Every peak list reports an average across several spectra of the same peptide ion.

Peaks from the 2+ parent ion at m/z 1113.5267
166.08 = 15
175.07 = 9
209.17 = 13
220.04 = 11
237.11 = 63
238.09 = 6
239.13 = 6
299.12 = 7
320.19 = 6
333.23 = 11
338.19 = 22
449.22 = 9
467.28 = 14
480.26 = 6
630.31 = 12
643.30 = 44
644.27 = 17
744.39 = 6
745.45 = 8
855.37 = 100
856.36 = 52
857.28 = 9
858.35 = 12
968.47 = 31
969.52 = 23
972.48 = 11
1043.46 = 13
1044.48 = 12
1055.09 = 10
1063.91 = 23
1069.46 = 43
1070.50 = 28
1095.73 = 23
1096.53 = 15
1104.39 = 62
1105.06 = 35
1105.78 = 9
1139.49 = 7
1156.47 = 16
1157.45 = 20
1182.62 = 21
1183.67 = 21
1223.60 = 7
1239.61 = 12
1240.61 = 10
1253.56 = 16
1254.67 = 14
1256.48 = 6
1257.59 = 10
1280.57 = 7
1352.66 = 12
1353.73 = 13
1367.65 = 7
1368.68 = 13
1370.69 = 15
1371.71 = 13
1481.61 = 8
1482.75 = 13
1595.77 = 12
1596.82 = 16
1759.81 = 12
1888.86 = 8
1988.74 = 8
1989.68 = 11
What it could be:
#1 VHTEYNNN(+0.98)ALTLPDYFTGR 85%
#2 VHTEYNN(+0.98)NALTLPDYFTGR 5%
Molecular formula: C99H144N26O33
Matched intensity: 68%
Backbone bonds with an ion: 16 of 18
Protein: Sodium/proline symporter (putP, P07117)
Protein's organism: Escherichia coli
Stretches of unproven order: P13-D14, T17-G18
Identified fragments for the first candidate:
- y1, 175.07
- a2, 209.17
- b2-NH3, 220.04
- b2, 237.11
- b3-H2O, 320.19
- y3, 333.23
- b3, 338.19
- b4-H2O, 449.22
- b4, 467.28
- y4, 480.26
- b5, 630.31
- y5, 643.30
- y5 iso1, 644.27
- b6, 744.39
- y7, 855.37
- y7 iso1, 856.36
- b7, 858.35
- y8, 968.47
- y8 iso1, 969.52
- y18-H2O^2, 1055.09
- y18^2, 1063.91
- y9, 1069.46
- y9 iso1, 1070.50
- prec-H2O^2, 1104.39
- b10-H2O, 1139.49
- b10, 1157.45
- y10, 1182.62
- y11, 1253.56
- y11 iso1, 1254.67
- y12, 1368.68
- y13, 1482.75
- y14, 1596.82
- y15, 1759.81
- y16, 1888.86

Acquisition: This one is from Escherichia coli. Fragmentation used: HCD. Low-resolution MS/MS; allow 0.5 m/z on fragment masses.